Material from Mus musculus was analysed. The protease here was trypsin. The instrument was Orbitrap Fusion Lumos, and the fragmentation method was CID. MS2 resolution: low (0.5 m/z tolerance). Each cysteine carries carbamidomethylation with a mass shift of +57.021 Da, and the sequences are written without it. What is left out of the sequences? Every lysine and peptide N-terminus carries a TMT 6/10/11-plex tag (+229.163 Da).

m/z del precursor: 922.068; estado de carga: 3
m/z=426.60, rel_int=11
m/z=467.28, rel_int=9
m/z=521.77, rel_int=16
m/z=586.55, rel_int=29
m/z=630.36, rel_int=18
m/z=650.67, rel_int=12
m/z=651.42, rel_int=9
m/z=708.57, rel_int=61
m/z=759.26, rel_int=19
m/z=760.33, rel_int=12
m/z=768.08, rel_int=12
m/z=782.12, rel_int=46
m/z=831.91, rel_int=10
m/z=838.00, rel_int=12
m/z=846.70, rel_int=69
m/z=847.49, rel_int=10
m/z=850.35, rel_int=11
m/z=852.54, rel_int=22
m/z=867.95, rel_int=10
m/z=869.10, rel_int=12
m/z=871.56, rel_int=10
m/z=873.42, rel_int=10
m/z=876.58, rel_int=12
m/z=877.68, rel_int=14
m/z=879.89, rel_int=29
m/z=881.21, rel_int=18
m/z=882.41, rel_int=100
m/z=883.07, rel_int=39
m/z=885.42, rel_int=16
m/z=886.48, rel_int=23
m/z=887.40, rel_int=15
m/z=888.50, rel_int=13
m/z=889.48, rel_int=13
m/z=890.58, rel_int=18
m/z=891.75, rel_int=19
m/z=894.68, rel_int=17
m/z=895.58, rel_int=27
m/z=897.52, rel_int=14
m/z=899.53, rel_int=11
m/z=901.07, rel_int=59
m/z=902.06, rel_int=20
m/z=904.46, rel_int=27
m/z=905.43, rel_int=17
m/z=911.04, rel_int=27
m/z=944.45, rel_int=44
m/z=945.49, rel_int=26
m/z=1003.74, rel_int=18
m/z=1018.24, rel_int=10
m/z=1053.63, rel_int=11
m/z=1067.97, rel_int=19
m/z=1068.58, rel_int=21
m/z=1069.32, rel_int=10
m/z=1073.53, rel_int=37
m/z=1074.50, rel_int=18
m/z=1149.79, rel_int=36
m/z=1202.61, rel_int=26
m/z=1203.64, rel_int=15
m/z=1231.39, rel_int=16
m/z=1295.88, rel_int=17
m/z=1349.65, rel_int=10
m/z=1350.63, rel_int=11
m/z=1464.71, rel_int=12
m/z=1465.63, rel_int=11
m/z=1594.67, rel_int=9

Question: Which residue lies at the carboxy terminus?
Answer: It is arginine (R).

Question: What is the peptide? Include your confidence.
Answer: {"QVHEEW[+3.9949]EEDFEEGQEYYER": "90%"}

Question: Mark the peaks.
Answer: 467.28 [y(3)+ +YER] | 630.36 [y(4)+ +Y] | 759.26 [y(5)+ +E] | 887.40 [y(6)+ +Q] | 944.45 [y(7)+ +G] | 1073.53 [y(8)+ +E] | 1202.61 [y(9)+ +E] | 1349.65 [y(10)+ +F] | 1464.71 [y(11)+ +D] | 852.54 [b(5)+] | 586.55 [b(7)++ +W[+3.9949]E] | 708.57 [b(9)++ +ED] | 782.12 [b(10)++ +F] | 846.70 [b(11)++ +E] | 911.04 [b(12)++ +E] | 1003.74 [b(14)++ +GQ] | 1067.97 [b(15)++ +E] | 1149.79 [b(16)++ +Y] | 1231.39 [b(17)++ +Y] | 1295.88 [b(18)++ +E] | 760.33 [y(5)+ M+1] | 945.49 [y(7)+ M+1] | 1074.50 [y(8)+ M+1] | 1203.64 [y(9)+ M+1] | 1465.63 [y(11)+ M+1]

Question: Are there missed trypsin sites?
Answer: There are none.

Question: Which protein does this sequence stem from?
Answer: Titin (Ttn, A2ASS6), residues 9998 to 10016.

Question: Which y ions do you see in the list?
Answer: y3, y4, y5, y6, y7, y8, y9, y10 and y11.